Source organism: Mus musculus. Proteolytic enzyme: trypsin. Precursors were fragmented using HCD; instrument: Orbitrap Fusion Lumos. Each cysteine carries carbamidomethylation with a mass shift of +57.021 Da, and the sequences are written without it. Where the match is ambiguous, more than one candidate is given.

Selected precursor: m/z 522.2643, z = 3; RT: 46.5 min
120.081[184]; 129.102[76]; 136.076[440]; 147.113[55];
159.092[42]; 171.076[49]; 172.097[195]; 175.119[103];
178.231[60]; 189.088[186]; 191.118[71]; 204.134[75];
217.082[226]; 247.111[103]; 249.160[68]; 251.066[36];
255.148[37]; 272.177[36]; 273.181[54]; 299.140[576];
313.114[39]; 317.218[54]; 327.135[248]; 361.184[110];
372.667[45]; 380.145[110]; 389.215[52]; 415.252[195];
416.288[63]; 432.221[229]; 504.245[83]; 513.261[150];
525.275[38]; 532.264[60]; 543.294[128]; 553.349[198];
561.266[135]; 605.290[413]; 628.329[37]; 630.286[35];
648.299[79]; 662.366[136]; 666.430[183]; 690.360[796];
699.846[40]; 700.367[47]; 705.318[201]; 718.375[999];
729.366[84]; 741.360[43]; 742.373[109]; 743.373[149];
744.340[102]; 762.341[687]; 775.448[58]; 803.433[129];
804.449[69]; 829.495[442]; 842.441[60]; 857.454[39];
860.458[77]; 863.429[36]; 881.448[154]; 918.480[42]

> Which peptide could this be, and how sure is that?
RLEGSFLGGSEAGER
Posterior probability: 0.99

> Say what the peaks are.
175.119 -> y1+, 361.184 -> y3+, 432.221 -> y4+, 561.266 -> y5+, 648.299 -> y6+, 705.318 -> y7+, 762.341 -> y8+, 543.294 -> b5+, 690.360 -> b6+, 803.433 -> b7+, 860.458 -> b8+, 630.286 -> y6-H2O+, 744.340 -> y8-H2O+, 372.667 -> y8-H2O++, 191.118 -> b3-H2O++, 525.275 -> b5-H2O+, 842.441 -> b8-H2O+, 662.366 -> a6+, 775.448 -> a7+, 120.081 -> imm. F

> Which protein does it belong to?
Neurosecretory protein VGF (Vgf, Q0VGU4), residues 284 to 298.

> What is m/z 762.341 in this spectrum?
The peak at m/z 762.341 belongs to y8+, i.e. the last 8 residues (GGSEAGER), charge 1+.